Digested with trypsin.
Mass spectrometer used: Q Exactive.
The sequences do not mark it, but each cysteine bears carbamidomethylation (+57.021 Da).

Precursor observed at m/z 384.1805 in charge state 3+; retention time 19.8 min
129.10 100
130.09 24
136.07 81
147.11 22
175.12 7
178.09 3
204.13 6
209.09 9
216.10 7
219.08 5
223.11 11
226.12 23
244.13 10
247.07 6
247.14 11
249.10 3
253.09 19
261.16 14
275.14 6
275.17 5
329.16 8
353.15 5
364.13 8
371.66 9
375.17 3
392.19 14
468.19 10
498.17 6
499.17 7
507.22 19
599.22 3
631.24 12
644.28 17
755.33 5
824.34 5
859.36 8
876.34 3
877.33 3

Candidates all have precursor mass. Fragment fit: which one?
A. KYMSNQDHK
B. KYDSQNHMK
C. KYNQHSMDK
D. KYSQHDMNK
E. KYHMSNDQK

Choice D, KYSQHDMNK.

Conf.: 99%
Interpreted peaks:
* 147.11 = y1
* 261.16 = y2
* 392.19 = y3
* 507.22 = y4
* 644.28 = y5
* 859.36 = y7
* 129.10 = y1-H2O
* 130.09 = y1-NH3
* 244.13 = y2-NH3
* 375.17 = y3-NH3
* 755.33 = y6-NH3
* 275.14 = b2-NH3
* 371.66 = b6-NH3^2
* 216.10 = int. SQ
* 219.08 = int. DM-CO
* 247.07 = int. DM
* 253.09 = int. HD
* 353.15 = int. SQH
* 498.17 = int. HDMN
* 136.07 = Y immonium